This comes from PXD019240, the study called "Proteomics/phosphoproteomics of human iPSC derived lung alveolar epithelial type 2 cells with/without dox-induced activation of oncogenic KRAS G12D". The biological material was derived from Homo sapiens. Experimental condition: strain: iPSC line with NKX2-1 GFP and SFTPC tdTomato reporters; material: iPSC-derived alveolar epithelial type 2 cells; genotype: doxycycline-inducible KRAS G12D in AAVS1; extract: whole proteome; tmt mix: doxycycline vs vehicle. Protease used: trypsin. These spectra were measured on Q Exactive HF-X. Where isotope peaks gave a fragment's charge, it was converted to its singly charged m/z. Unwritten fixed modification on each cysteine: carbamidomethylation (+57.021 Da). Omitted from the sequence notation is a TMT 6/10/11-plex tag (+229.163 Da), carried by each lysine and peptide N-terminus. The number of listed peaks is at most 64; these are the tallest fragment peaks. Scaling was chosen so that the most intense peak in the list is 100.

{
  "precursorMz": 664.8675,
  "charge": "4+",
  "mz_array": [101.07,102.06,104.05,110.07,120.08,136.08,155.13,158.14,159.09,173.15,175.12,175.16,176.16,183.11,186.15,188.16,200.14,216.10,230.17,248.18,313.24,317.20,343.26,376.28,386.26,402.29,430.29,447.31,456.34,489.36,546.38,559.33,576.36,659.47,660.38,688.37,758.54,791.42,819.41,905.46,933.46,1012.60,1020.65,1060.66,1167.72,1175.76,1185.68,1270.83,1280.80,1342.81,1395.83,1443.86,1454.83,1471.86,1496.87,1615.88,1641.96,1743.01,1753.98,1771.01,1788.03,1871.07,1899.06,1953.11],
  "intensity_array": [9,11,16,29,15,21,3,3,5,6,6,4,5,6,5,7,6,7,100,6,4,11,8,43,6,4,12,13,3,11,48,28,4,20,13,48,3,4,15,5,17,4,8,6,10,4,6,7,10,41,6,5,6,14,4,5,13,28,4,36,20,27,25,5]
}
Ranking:
* SLEEMNINTDIFKSEAK: 0.99
Modifications: only the fixed ones
Chemical formula: C108[13C]12H197N24[15N]3O37S
Monoisotopic mass: 2655.4398 Da
Mass error: +0.4 ppm
Intensity explained: 45%
Backbone bonds with an ion: 14 of 16
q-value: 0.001
Protein match: Isoform 4 of Inhibitor of nuclear factor kappa-B kinase-interacting protein (IKBIP, Q70UQ0-4)
Protein positions: 162-178
Organism: Homo sapiens
Observed mass: 2655.441 Da
Annotation: 230.17: tag ion, 688.37: b(4), 376.28: y(1), 559.33: b(3), 933.46: b(6), 104.05: immonium M, 120.08: immonium F, 819.41: b(5), 447.31: y(2), 660.38: a(4), 430.29: b(2), 102.06: immonium E, 317.20: b(1), 1280.80: y(7), 1167.72: y(6), 1020.65: y(5), 1395.83: y(8), 905.46: a(6), 402.29: a(2), 576.36: y(3), 1496.87: y(9), 791.42: a(5)